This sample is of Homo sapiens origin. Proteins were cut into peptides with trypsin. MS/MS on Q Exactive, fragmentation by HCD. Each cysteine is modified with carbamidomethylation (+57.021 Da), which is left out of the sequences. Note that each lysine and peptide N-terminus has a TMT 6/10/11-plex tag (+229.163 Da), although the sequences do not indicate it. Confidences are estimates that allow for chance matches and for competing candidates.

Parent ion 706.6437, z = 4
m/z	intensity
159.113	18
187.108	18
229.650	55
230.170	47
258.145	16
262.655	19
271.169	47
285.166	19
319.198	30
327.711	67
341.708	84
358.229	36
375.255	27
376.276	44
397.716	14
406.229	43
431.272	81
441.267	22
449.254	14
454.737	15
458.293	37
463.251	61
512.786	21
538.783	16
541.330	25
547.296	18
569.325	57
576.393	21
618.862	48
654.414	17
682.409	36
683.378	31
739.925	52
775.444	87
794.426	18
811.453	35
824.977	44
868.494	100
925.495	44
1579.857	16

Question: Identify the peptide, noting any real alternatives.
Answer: QM(ox)QLENVSVALEFLDRESIK
Estimated probability: 90%

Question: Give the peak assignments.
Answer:
cleaved tag	230.170
int SVA	258.145
b1	358.229
y1	376.276
y5²⁺	431.272
b2-CH4SO	441.267
b3-CH4SO	569.325
y3	576.393
y8²⁺	618.862
b4-CH4SO	682.409
y9²⁺	683.378
y10²⁺	739.925
y11²⁺	775.444
b5-CH4SO	811.453
y12²⁺	824.977
y13²⁺	868.494
b6-CH4SO	925.495

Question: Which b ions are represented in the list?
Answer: b1.

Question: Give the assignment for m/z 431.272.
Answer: The signal at m/z 431.272 corresponds to y5²⁺, namely the last 5 residues (RESIK), charge 2+.